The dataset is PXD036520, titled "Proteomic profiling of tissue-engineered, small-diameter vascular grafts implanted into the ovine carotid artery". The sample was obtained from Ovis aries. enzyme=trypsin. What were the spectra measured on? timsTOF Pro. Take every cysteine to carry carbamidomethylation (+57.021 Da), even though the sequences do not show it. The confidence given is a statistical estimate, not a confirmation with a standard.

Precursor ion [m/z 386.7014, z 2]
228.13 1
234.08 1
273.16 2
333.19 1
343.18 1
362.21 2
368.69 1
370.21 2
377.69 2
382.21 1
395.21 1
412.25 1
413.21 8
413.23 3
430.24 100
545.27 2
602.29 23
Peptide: GLGDPSAR
Probability: 99%
Mods: none
Chemical formula: C31H53N11O12
Error: +0.9 ppm
Bonds covered: 4 of 7
Residues whose order the peaks leave open: G1-L2, S6-R8
Ion assignments:
mz,ion
430.24,y4
602.29,y6
413.21,y4-NH3
377.69,p-H2O++
545.27,y5
333.19,y3
228.13,b3